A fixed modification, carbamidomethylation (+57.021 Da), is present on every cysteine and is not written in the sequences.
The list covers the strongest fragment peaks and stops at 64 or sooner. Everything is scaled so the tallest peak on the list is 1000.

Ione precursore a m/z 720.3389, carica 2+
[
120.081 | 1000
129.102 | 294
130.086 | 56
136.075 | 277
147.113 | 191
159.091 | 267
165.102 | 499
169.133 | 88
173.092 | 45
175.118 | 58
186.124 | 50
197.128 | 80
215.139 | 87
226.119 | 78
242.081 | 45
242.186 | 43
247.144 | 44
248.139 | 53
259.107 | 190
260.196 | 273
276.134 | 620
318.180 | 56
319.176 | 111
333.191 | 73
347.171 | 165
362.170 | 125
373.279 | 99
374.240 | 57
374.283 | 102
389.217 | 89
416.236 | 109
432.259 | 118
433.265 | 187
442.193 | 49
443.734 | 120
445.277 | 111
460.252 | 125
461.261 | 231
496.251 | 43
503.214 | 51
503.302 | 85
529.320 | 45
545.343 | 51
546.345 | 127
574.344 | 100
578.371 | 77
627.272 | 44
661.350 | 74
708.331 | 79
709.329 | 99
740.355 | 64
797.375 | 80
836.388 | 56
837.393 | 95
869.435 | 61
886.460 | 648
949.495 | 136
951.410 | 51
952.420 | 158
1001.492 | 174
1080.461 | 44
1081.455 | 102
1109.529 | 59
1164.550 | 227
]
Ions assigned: 120.081 (immonium F), 129.102 (y1-H2O), 130.086 (y1-NH3), 136.075 (immonium Y), 147.113 (y1), 226.119 (internal-PQ), 242.186 (y2-H2O), 248.139 (a2), 259.107 (b2-NH3), 260.196 (y2), 276.134 (b2), 374.240 (y3), 442.193 (internal-DPQT), 443.734 (y8²⁺), 445.277 (y4), 627.272 (internal-PQTDAN), 661.350 (y6), 869.435 (y8-NH3), 886.460 (y8), 1001.492 (y9), 1164.550 (y10)
Potential peptides: {"FQYDPQTDANIK": "90%"}
Mods: none; Molecular formula: C64H94N16O22; Precursor error: -6.7 ppm; Share of listed intensity explained: 51%; Cleavages seen: 8 of 11; Neutral mass: 1438.663 Da; Order not shown by the fragments: F1-Q2, P5-Q6, T7-D8

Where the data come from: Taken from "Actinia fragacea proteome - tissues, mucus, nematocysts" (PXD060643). Species: Actinia fragacea. Recorded for this sample: material: nematocysts; extract: SDT buffer protein extract, trypsin digest. Proteins were proteolysed with trypsin. What were the spectra measured on? Q Exactive HF.